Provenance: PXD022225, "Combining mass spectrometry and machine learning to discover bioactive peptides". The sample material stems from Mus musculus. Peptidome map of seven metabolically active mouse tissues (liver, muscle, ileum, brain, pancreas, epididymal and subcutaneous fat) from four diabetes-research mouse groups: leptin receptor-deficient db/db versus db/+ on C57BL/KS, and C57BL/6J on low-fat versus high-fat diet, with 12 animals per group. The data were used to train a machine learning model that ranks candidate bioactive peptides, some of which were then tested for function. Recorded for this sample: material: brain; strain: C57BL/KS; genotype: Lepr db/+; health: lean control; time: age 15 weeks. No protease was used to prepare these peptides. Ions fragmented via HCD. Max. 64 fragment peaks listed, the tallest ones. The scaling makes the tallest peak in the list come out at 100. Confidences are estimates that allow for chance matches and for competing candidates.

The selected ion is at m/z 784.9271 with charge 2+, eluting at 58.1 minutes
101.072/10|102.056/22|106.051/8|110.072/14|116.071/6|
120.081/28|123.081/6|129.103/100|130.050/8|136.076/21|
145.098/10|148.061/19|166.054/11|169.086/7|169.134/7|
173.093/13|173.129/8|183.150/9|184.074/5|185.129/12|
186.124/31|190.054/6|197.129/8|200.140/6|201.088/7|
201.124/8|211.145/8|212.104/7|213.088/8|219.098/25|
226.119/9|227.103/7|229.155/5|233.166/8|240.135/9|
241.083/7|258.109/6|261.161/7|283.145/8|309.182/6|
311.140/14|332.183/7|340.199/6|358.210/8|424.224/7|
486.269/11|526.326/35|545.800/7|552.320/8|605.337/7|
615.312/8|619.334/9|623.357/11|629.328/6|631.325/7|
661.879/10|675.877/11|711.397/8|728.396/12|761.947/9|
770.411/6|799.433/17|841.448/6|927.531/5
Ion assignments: 148.061 (y1), 219.098 (y2), 332.183 (y3), 770.411 (y6), 841.448 (y7), 173.093 (b2), 358.210 (b4), 486.269 (b5), 615.312 (b6), 728.396 (b7), 799.433 (b8), 927.531 (b9), 545.800 (b10++), 619.334 (b11++), 675.877 (b12++), 711.397 (b13++), 130.050 (y1-H2O), 201.088 (y2-H2O), 212.104 (b3-H2O), 340.199 (b4-H2O), 145.098 (a2), 424.224 (int. YFL), 552.320 (int. KYFL), 101.072 (imm(Q)), 102.056 (imm(E)), 120.081 (imm(F)), 136.076 (imm(Y))
ID: ATGKQELAKYFLAE, high
Mods: none
Mass error: +9.6 ppm
Bonds covered: 11 of 13
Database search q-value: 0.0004
Source protein: Somatostatin (Sst, P60041)
Residues: 42-55
Protein's organism: Mus musculus
Neutral mass: 1567.840 Da